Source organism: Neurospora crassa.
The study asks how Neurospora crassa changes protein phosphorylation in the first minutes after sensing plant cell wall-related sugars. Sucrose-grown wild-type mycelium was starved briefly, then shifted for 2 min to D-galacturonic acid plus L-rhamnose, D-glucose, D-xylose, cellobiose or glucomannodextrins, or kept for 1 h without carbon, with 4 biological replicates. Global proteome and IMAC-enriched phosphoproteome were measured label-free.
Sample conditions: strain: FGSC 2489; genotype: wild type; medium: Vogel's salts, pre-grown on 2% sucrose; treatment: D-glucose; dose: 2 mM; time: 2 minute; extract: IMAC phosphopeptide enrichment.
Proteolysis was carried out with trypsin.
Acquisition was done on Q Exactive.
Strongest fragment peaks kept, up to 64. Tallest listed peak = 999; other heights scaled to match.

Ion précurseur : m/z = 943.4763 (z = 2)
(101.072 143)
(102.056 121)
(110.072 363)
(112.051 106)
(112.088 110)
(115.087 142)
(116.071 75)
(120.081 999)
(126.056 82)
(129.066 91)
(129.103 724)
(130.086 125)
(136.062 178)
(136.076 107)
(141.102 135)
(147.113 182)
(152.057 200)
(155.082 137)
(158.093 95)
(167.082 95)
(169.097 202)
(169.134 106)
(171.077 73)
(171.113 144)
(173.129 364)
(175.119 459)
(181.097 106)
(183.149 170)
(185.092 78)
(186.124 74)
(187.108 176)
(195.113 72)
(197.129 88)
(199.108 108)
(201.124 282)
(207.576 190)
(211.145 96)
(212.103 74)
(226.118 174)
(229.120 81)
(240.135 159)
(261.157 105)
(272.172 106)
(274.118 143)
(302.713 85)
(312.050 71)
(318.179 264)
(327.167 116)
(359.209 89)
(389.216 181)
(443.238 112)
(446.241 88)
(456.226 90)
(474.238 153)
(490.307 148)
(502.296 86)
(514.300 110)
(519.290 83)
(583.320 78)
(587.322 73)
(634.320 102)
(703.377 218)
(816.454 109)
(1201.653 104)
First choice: SLGS[Phospho]FIGNTLISNLAGGGK (moderate); alternatively S[Phospho]LGSFIGNTLISNLAGGGK (very weak); alternatively SLGSFIGNT[Phospho]LISNLAGGGK (very weak)
The doubt is over which residue is modified.
Protein: WW domain-containing protein (NCU01748, Q7RYK0) | Protein's organism: Neurospora crassa | Observed mass: 1884.938 Da
Labelled peaks for the leading candidate:
(101.072 143) [unknown]
(102.056 121) [unknown]
(110.072 363) [unknown]
(112.051 106) [unknown]
(112.088 110) [unknown]
(115.087 142) [unknown]
(116.071 75) [unknown]
(120.081 999) [imm(F)]
(126.056 82) [unknown]
(129.066 91) [unknown]
(129.103 724) [y1-H2O]
(130.086 125) [y1-NH3]
(136.062 178) [unknown]
(136.076 107) [unknown]
(141.102 135) [unknown]
(147.113 182) [y1]
(152.057 200) [unknown]
(155.082 137) [unknown]
(158.093 95) [unknown]
(167.082 95) [unknown]
(169.097 202) [unknown]
(169.134 106) [unknown]
(171.077 73) [unknown]
(171.113 144) [unknown]
(173.129 364) [a2]
(175.119 459) [unknown]
(181.097 106) [unknown]
(183.149 170) [unknown]
(185.092 78) [unknown]
(186.124 74) [y2-H2O]
(187.108 176) [y2-NH3]
(195.113 72) [unknown]
(197.129 88) [unknown]
(199.108 108) [unknown]
(201.124 282) [b2]
(207.576 190) [unknown]
(211.145 96) [unknown]
(212.103 74) [unknown]
(226.118 174) [unknown]
(229.120 81) [unknown]
(240.135 159) [b3-H2O]
(261.157 105) [y3]
(272.172 106) [unknown]
(274.118 143) [unknown]
(302.713 85) [unknown]
(312.050 71) [unknown]
(318.179 264) [y4]
(327.167 116) [b4-H3PO4]
(359.209 89) [unknown]
(389.216 181) [y5]
(443.238 112) [unknown]
(446.241 88) [unknown]
(456.226 90) [unknown]
(474.238 153) [b5-H3PO4]
(490.307 148) [unknown]
(502.296 86) [y6]
(514.300 110) [unknown]
(519.290 83) [unknown]
(583.320 78) [unknown]
(587.322 73) [b6-H3PO4]
(634.320 102) [unknown]
(703.377 218) [y8]
(816.454 109) [y9]
(1201.653 104) [y13]